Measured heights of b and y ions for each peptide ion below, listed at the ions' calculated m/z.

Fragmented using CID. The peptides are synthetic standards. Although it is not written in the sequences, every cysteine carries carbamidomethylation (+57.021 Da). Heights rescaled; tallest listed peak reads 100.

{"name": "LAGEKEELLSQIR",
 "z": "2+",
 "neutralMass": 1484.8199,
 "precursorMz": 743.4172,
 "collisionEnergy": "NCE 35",
 "mz": [242.150, 288.203, 314.669, 365.235, 371.193, 379.190, 416.262, 429.756, 492.274, 494.277, 499.287, 503.294, 558.325, 599.819, 616.378, 622.846, 628.330, 651.357, 656.361, 686.875, 729.462, 757.373, 858.504, 870.457, 983.541, 987.547, 1070.573, 1115.642, 1198.631, 1244.684, 1301.706, 1311.715, 1372.743],
 "h": [3, 4, 1, 1, 10, 1, 9, 1, 1, 1, 5, 58, 1, 2, 48, 5, 14, 56, 1, 25, 42, 13, 65, 21, 26, 100, 6, 29, 5, 2, 7, 7, 1],
 "label": ["b3", "y2", "b6++", "y6++", "b4", "b7++", "y3", "y7++", "b9++", "y8++", "b5", "y4", "y9++", "b11++", "y5", "y10++", "b6", "y11++", "b12++", "y12++", "y6", "b7", "y7", "b8", "b9", "y8", "b10", "y9", "b11", "y10", "y11", "b12", "y12"]}

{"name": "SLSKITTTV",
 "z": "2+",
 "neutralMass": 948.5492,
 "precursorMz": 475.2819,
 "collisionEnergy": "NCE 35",
 "mz": [201.123, 219.134, 265.171, 288.155, 315.695, 320.182, 366.219, 375.224, 416.250, 416.742, 421.229, 431.766, 529.334, 534.313, 630.382, 662.408, 731.430, 749.440, 832.477, 862.524],
 "h": [31, 10, 2, 4, 1, 16, 1, 1, 21, 21, 7, 2, 9, 3, 26, 5, 14, 100, 22, 1],
 "label": ["b2", "y2", "b5++", "b3", "b6++", "y3", "b7++", "y7++", "b4", "b8++", "y4", "y8++", "b5", "y5", "b6", "y6", "b7", "y7", "b8", "y8"]}

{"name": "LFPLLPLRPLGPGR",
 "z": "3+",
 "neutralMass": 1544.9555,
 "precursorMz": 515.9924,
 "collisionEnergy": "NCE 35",
 "mz": [165.100, 175.119, 232.140, 261.160, 298.679, 329.193, 358.213, 376.730, 386.215, 433.272, 471.297, 475.813, 481.798, 499.299, 524.339, 538.340, 584.381, 594.882, 596.352, 609.392, 643.409, 681.433, 686.429, 716.943, 752.453, 794.517, 865.537, 1188.758],
 "h": [1, 1, 1, 11, 1, 1, 1, 1, 1, 1, 3, 1, 10, 4, 1, 4, 3, 2, 1, 1, 100, 1, 1, 1, 1, 1, 1, 1],
 "label": ["y3++", "y1", "y2", "b2", "y6++", "y3", "b3", "y7++", "y4", "y8++", "b4", "b8++", "y9++", "y5", "b9++", "y10++", "b5", "y11++", "y6", "b11++", "y12++", "b6", "b13++", "y13++", "y7", "b7", "y8", "y11"]}

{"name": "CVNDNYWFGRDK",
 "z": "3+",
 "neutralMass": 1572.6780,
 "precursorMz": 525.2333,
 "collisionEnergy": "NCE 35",
 "mz": [159.092, 238.135, 260.106, 262.140, 311.669, 374.149, 404.709, 418.241, 475.262, 486.240, 489.176, 543.262, 600.775, 603.219, 622.331, 656.780, 657.797, 707.331, 714.294, 766.282, 808.410, 952.362, 1099.430],
 "h": [1, 1, 5, 1, 3, 2, 4, 1, 6, 3, 5, 8, 6, 3, 9, 1, 100, 7, 3, 4, 2, 1, 1],
 "label": ["imm W", "y4++", "b2", "y2", "y5++", "b3", "y6++", "y3", "y4", "y7++", "b4", "y8++", "y9++", "b5", "y5", "b10++", "y10++", "y11++", "b11++", "b6", "y6", "b7", "b8"]}